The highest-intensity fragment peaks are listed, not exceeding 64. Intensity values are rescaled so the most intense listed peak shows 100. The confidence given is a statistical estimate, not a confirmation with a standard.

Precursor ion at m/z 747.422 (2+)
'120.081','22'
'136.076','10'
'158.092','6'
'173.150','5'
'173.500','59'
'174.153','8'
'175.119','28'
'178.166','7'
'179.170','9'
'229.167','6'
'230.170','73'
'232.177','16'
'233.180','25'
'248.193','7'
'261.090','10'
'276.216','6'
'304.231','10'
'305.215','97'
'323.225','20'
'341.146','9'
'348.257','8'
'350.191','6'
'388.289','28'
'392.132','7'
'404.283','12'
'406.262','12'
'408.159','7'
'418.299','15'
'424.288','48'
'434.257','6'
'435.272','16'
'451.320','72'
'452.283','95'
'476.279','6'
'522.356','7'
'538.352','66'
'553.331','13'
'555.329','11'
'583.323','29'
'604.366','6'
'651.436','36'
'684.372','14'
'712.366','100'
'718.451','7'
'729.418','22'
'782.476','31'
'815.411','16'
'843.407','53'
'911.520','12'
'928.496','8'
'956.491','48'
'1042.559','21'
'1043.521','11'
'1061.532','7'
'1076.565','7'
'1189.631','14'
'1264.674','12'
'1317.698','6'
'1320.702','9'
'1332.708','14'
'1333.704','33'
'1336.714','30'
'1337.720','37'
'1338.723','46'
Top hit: [TMTpro]-FMEMLSK[TMTpro]
Match probability: 0.99
PTMs: a TMTpro tag on the N-terminus and a TMTpro tag on K7
Molecular formula: C55[13C]14H114N10[15N]4O17S2
Intensity explained: 54%
Cleavages seen: 6 of 6
Protein: AP-1 complex subunit beta-1 (Ap1b1, P52303)
Organism: Rattus norvegicus
Peaks accounted for:
120.081,imm F
261.090,internal-ME
305.215,tag ion
392.132,internal-MEM
424.288,a1
451.320,y1
452.283,b1
538.352,y2
555.329,a2
583.323,b2
651.436,y3
684.372,a3
712.366,b3
782.476,y4
815.411,a4
843.407,b4
911.520,y5
928.496,a5
956.491,b5
1042.559,y6
1043.521,b6

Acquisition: The sample was obtained from Rattus norvegicus. Sample details: material: whole brain. Protease: trypsin. MS2 spectra: HCD, acquired on Orbitrap Fusion.